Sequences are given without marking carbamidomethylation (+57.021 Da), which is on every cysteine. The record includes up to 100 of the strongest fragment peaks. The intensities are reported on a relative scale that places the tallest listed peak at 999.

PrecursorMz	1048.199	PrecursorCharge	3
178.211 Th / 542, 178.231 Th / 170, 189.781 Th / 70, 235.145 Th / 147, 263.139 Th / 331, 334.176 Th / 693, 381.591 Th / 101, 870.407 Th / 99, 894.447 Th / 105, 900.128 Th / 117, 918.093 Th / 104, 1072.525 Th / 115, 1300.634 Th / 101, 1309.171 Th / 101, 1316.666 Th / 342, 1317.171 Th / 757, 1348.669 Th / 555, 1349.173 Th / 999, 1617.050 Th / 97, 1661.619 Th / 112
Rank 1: VYALPEDLVEVKPK[GG]M[Oxidation]VMTVFACLM[Oxidation]GR (20%); VYALPEDLVEVK[GG]PKMVM[Oxidation]TVFACLM[Oxidation]GR (15%); VYALPEDLVEVK[GG]PKM[Oxidation]VMTVFACLM[Oxidation]GR (15%); VYALPEDLVEVK[GG]PKM[Oxidation]VM[Oxidation]TVFACLMGR (5%)
The site of the modification is ambiguous.
Neutral mass: 3141.575 Da
Identified fragments, assuming the first:
- 235.15: a2
- 263.14: b2
- 334.18: b3
- 1300.63: y11
- 1316.67: y22-CH4SO^2
- 1317.17: b22-H2O^2
- 1348.67: y22^2
- 1349.17: y22^2 M+1

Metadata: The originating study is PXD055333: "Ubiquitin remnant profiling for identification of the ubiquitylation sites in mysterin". The sample is from Homo sapiens. The sample: strain: HEK293T; material: cells; genotype: mysterin wild type overexpression; extract: K-ε-GG ubiquitin remnant peptide enrichment. Enzyme: trypsin. Acquired on Orbitrap Fusion Lumos with HCD.